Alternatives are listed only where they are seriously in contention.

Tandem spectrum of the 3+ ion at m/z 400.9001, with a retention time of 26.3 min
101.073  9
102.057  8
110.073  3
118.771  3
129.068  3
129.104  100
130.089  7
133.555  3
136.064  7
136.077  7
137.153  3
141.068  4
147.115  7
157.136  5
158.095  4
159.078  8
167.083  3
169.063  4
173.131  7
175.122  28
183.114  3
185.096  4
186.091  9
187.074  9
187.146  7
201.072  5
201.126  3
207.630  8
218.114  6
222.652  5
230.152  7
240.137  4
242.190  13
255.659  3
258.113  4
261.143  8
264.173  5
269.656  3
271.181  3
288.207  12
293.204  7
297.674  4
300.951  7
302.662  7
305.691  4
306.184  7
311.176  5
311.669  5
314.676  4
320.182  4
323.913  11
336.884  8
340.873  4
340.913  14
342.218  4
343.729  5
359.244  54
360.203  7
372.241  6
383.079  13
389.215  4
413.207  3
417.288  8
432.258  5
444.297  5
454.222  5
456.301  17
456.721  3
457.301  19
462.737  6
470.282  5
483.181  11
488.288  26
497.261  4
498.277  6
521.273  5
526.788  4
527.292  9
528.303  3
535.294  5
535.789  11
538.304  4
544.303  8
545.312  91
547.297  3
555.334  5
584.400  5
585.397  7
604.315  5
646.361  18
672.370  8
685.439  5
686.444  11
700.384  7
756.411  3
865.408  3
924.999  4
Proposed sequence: LKANQTGEALR (99%)
Mods: none
Elemental formula: C50H89N17O17
Theoretical neutral mass: 1199.6622 Da
Error: +13.5 ppm
Cleavages seen: 8 of 10
Measured neutral mass: 1199.678 Da
Peak identities: 545.312 = y5, 359.244 = y3, 175.122 = y1, 488.288 = y4, 646.361 = y6, 242.190 = b2, 288.207 = y2, 535.789 = y10-NH3++, 101.073 = immonium Q, 102.057 = immonium E, 544.303 = y10++, 555.334 = b5, 470.282 = y4-H2O, 535.294 = y10-H2O++, 258.113 = internal-GEA, 538.304 = b5-NH3, 320.182 = b6-NH3++, 314.676 = y6-H2O++, 342.218 = y3-NH3, 158.095 = y1-NH3, 269.656 = b5-NH3++, 756.411 = y7-H2O, 271.181 = y2-NH3

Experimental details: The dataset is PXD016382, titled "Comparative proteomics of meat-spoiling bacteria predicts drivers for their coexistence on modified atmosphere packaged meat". Sample conditions: material: bacterial cells; medium: meat simulation medium; time: exponential growth phase. Digested with trypsin. The instrument was Q Exactive HF-X, and the fragmentation method was HCD.